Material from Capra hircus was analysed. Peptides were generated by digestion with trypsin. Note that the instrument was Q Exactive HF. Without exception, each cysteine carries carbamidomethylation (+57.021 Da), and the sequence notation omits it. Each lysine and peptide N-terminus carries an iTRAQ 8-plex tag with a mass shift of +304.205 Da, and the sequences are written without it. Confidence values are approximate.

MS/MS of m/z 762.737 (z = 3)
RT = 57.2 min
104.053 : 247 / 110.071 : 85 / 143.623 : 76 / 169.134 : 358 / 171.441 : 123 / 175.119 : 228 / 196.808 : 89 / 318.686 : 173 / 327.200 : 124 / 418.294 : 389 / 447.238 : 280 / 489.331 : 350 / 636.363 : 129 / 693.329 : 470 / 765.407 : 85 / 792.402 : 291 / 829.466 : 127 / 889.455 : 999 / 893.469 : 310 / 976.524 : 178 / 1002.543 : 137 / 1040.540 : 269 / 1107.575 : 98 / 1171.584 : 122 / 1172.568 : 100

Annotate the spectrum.
175.12 y1+ +R, 693.33 y6+, 792.40 y7+ +V, 889.46 y8+ +P, 1002.54 y9+ +L, 418.29 b1+ +L, 489.33 b2+ +A, 636.36 b3+ +M(+15.99), 893.47 b5+ +QE, 1040.54 b6+ +F, 1171.58 b7+ +M, 1107.58 b7-CH4SO+, 104.05 immonium M

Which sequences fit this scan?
{"LAM(+15.99)QEFMILPVGAENFR": "99%"}